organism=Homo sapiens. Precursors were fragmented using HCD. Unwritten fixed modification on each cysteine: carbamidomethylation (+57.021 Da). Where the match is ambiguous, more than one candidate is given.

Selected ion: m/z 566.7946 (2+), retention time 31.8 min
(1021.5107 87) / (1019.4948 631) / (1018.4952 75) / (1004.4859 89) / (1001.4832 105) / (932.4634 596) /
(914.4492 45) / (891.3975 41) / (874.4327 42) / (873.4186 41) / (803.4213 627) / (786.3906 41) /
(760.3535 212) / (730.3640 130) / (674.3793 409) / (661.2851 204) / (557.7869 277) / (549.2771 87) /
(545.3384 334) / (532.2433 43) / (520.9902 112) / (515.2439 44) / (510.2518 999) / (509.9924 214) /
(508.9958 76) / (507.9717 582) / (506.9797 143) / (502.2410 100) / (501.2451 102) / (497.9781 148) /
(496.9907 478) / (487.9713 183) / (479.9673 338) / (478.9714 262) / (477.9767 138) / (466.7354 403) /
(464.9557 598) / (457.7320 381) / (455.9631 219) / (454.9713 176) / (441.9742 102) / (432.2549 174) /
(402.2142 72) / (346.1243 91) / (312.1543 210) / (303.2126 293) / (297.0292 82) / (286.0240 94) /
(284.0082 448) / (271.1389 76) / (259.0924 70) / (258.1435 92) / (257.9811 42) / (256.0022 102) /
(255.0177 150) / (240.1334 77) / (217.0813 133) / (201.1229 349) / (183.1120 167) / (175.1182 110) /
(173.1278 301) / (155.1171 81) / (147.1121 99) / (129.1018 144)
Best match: LSEEELERK (99%)
Elemental formula: C47H81N13O19; Calculated mass: 1131.5772 Da; Intensity explained: 53%; Source protein: Eukaryotic translation initiation factor 4 gamma 3 (EIF4G3, O43432); Protein's organism: Homo sapiens; Observed mass: 1131.575 Da; Stretches of unproven order: none
Fragment matches: 129.1018 y1-H2O, 147.1121 y1, 173.1278 a2, 183.1120 b2-H2O, 201.1229 b2, 217.0813 SE internal, 259.0924 EE internal, 303.2126 y2, 312.1543 b3-H2O, 346.1243 SEE internal, 402.2142 y6++, 432.2549 y3, 457.7320 y7-H2O++, 466.7354 y7++, 501.2451 y8-H2O++, 510.2518 y8++, 545.3384 y4, 557.7869 precursor-H2O++, 674.3793 y5, 786.3906 y6-NH3, 803.4213 y6, 914.4492 y7-H2O, 932.4634 y7, 1001.4832 y8-H2O, 1019.4948 y8
Apparently also in the isolation window: LGSLVENNER (2+, m/z 565.79): 175.1182 y1, 258.1435 b3, 532.2433 y4, 661.2851 y5, 760.3535 y6